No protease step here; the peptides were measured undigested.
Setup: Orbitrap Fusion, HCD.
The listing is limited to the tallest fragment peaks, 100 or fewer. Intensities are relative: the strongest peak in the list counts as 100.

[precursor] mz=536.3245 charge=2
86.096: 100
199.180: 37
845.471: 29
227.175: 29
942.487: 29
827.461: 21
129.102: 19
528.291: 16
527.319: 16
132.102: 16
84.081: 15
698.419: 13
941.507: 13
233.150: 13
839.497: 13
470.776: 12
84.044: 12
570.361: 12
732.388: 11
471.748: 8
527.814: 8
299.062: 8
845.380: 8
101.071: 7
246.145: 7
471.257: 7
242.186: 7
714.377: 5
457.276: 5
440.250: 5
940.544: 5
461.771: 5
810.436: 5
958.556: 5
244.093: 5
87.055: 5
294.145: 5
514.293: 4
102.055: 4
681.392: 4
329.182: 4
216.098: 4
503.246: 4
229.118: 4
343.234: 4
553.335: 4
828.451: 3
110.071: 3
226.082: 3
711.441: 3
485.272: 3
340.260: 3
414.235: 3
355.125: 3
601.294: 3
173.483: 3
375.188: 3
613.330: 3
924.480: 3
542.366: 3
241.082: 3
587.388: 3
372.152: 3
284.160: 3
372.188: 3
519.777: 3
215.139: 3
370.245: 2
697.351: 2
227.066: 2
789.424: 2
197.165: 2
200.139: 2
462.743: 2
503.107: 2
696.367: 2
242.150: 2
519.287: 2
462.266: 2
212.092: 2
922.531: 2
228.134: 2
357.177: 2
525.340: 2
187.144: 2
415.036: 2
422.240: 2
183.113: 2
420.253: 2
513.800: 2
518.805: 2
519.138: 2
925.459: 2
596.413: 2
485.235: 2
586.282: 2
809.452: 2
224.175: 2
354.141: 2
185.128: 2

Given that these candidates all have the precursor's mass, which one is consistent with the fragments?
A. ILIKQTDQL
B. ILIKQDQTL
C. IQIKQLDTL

Answer: B
Matching the b and y ions to the spectrum gives 10 for A, 13 for B and 8 for C.

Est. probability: 99%
Matched peaks: imm Q-NH3 = 84.04 | imm K-NH3 = 84.08 | imm L/I = 86.10 | imm Q = 101.07 | y1 = 132.10 | a2 = 199.18 | y2-H2O = 215.14 | internal-QD-CO = 216.10 | b2 = 227.18 | y2 = 233.15 | internal-QD = 244.09 | b3 = 340.26 | internal-IKQ = 370.25 | internal-QDQ = 372.15 | internal-KQD = 372.19 | y7-H2O++ = 414.24 | b7++ = 420.25 | b8-H2O++ = 461.77 | b8-NH3++ = 462.27 | b8++ = 470.78 | internal-IKQD = 485.27 | parent-H2O++ = 527.32 | parent-NH3++ = 527.81 | y5-H2O = 586.28 | b5 = 596.41 | b6 = 711.44 | y6-H2O = 714.38 | y6 = 732.39 | y7-H2O = 827.46 | y7-NH3 = 828.45 | b7 = 839.50 | y7 = 845.47 | b8-H2O = 922.53 | b8 = 940.54 | y8 = 958.56
Apparently also in the isolation window: KLTNLQENL, charge 2, m/z 536.80; its peaks: b2 = 242.19 | y2 = 246.15 | b3 = 343.23 | y3 = 375.19 | b4 = 457.28 | y4 = 503.25 | b5 = 570.36 | b6 = 698.42 | b8 = 941.51